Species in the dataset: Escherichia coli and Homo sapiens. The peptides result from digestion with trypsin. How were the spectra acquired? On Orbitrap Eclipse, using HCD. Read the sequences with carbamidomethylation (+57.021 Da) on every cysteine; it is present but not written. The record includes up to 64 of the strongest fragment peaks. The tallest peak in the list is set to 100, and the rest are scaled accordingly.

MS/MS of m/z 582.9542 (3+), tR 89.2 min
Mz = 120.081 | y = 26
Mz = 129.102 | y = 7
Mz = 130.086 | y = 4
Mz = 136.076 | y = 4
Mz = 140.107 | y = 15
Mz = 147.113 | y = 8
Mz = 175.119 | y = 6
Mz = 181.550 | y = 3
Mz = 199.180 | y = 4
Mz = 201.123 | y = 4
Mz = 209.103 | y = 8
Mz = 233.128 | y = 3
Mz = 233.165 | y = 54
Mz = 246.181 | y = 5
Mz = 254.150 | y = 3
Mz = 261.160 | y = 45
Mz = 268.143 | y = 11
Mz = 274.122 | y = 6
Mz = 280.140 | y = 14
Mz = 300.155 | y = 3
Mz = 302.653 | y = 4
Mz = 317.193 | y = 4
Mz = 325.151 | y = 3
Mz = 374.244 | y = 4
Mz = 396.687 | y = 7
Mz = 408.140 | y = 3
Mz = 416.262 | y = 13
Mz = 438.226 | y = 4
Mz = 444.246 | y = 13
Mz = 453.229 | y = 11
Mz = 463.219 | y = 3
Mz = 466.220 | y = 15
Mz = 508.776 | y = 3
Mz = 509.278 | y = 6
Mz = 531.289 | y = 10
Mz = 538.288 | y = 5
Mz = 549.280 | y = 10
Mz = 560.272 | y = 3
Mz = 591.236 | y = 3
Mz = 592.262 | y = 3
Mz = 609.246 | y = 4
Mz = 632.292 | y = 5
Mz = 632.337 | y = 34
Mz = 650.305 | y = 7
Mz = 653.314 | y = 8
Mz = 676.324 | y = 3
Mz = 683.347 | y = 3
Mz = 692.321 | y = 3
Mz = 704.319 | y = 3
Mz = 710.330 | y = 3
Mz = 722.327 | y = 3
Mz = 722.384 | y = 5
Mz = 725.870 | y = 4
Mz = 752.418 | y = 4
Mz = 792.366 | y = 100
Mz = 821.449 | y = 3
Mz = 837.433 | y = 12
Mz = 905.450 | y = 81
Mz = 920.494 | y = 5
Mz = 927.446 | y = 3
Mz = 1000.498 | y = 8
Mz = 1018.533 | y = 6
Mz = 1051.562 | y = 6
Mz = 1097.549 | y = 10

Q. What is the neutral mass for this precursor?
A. A neutral mass of 1745.841 Da follows from (m/z − 1.00728) × 3.

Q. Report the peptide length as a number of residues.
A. Its length is 14 residues.

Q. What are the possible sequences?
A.
#1 AHAWPSPYK(prop)DYEVK	0.90

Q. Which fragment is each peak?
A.
y1-H2O	129.10
y1-NH3	130.09
immonium Y	136.08
y1	147.11
b2	209.10
y2	246.18
b3	280.14
int DYE	408.14
a4	438.23
int YK(prop)D	463.22
b4	466.22
y4	538.29
y8²⁺	549.28
int PYK(prop)D	560.27
int K(prop)DYE	592.26
b6-H2O	632.29
b6	650.31
y5	653.31
b13-NH3²⁺	792.37
y6	837.43
y7	1000.50
y8	1097.55

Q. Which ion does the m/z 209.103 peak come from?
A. At m/z 209.103: b2, corresponding to the first 2 residues (AH), charge 1+.